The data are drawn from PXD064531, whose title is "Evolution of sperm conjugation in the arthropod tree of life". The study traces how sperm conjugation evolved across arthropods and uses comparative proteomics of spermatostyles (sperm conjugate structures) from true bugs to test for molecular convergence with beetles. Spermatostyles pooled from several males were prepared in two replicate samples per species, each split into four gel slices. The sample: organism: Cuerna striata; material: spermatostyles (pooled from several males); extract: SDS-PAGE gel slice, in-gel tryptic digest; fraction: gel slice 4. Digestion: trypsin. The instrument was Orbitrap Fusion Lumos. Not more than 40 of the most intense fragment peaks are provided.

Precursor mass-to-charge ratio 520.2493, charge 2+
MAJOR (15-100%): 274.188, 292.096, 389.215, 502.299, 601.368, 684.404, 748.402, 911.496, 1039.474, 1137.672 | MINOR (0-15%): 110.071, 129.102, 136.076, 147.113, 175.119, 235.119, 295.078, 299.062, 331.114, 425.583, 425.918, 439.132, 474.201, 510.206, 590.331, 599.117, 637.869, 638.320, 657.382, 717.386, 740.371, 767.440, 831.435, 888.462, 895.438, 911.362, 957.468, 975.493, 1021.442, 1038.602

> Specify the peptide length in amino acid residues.
Peptide length = 9 residues.

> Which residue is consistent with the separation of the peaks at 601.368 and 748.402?
A gap of 147.034 fits methionine (M) with oxidation, residue mass 147.035.

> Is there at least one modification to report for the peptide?
Yes. Modification entry: oxidation on M3 and oxidation on M4.

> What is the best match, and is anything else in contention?
SGM[Oxidation]M[Oxidation]VIDVR [99%]

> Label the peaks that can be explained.
y1 at 175.119; y2 at 274.188; b3 at 292.096; M[Oxidation]M[Oxidation] internal at 295.078; y3 at 389.215; b4 at 439.132; b5-CH4SO at 474.201; y4 at 502.299; y5 at 601.368; y6-CH4SO at 684.404; y6 at 748.402; y7-CH4SO at 831.435; y8-CH4SO at 888.462; y7 at 895.438

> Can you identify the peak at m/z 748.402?
For m/z 748.402, the assignment is y6: the last 6 residues (MVIDVR), charge 1+.

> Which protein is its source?
Rhodanese domain-containing protein (g.17090, A0A1B6GW32, Cuerna arida), residues 88 to 96; number of other genes with the same peptide: 1.

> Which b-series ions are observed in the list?
b3 and b4.

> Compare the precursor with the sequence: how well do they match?
m/z (calc) = 520.2492; error = +0.2 ppm.